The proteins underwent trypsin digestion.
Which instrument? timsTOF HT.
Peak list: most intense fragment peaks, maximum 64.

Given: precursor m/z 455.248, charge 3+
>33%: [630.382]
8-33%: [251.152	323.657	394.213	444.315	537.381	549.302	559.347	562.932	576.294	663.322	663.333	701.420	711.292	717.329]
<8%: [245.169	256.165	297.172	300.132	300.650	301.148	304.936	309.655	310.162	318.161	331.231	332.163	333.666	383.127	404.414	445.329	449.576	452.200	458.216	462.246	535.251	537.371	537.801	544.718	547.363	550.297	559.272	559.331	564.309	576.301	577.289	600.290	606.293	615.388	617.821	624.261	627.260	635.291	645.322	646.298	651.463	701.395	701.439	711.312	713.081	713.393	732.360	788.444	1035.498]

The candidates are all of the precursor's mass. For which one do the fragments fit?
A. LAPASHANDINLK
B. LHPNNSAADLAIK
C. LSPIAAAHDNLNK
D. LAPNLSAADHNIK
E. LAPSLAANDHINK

Which one? B, LHPNNSAADLAIK. The b and y ions that match come to 1 for A, 11 for B, 0 for C, 0 for D and 0 for E.

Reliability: 99%
Peak annotations: 251.152 [b2+], 323.657 [b6-NH3++], 331.231 [y3+], 332.163 [b6++], 444.315 [y4+], 449.576 [precursor-NH3+++], 452.200 [b9-NH3++], 462.246 [b4+], 559.272 [b5-NH3+], 559.347 [y5+], 576.294 [b5+], 630.382 [y6+], 645.322 [b6-H2O+], 646.298 [b6-NH3+], 663.322 [b6+], 701.420 [y7+], 717.329 [b7-NH3+], 788.444 [y8+]